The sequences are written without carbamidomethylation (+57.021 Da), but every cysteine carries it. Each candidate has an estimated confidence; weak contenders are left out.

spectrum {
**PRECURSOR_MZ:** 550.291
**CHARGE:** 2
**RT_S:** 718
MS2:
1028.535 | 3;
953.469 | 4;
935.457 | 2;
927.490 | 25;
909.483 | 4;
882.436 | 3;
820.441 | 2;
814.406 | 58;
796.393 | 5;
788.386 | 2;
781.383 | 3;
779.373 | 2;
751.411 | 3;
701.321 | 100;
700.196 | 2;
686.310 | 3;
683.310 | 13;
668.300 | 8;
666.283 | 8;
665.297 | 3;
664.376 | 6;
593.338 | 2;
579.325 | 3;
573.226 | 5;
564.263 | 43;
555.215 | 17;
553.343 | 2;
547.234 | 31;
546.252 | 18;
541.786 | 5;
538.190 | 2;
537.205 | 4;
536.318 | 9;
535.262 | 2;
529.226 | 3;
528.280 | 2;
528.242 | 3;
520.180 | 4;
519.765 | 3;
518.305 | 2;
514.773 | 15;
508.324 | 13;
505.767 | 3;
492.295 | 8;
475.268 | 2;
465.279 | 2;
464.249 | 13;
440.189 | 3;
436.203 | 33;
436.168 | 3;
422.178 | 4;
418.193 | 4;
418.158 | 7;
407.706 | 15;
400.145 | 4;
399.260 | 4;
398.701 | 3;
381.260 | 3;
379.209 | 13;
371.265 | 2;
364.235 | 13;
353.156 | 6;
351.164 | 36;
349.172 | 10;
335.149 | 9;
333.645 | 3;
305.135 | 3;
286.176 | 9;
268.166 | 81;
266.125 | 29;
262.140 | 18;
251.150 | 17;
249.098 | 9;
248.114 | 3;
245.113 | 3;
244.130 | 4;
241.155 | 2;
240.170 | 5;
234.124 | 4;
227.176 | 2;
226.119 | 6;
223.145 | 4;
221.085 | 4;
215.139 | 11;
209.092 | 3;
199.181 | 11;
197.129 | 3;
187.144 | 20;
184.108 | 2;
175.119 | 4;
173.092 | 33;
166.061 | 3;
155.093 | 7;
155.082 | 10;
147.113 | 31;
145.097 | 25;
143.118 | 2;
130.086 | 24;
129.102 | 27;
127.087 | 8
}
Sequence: ATLLHQSSDK
Match confidence: 0.99
Mods: none; Elemental formula: C46H78N14O17; Monoisotopic mass: 1098.5669 Da; Explained intensity: 83%; Bonds covered: 9 of 9; Taxon: Homo sapiens
Peak identities: y1-H2O 129.10; y1-NH3 130.09; a2 145.10; y1 147.11; b2-H2O 155.08; b2 173.09; int(TL-CO) 187.14; int(TL-H2O) 197.13; int(LL-CO) 199.18; int(TL) 215.14; int(LL) 227.18; y2-H2O 244.13; y2-NH3 245.11; int(LH) 251.15; y2 262.14; int(HQ) 266.13; b3-H2O 268.17; b3 286.18; int(HQS-H2O) 335.15; y3 349.17; y6++ 351.16; int(HQS) 353.16; int(LLH) 364.24; a4 371.27; int(LHQ) 379.21; y7-H2O++ 398.70; b4 399.26; y7++ 407.71; int(QSSD) 418.16; y4-H2O 418.19; y4 436.20; int(HQSS) 440.19; y8++ 464.25; int(TLLH) 465.28; int(LLHQ) 492.30; y9-H2O++ 505.77; a5 508.32; y9++ 514.77; b5-H2O 518.31; b5 536.32; y5-H2O 546.25; y5-NH3 547.23; y5 564.26; b6 664.38; y6-H2O 683.31; y6 701.32; b7 751.41; y7-H2O 796.39; y7 814.41; y8-H2O 909.48; y8 927.49; b9-H2O 935.46; b9 953.47; y9 1028.54

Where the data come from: The sample analysed here came from Homo sapiens. Sample conditions: clinical group: histologically normal; time: adult; material: monocytes; extract: basic reversed-phase peptide fractionation; method: basic reversed-phase fractionation, LTQ Orbitrap Elite; fraction: 19. Precursor fragmentation: HCD.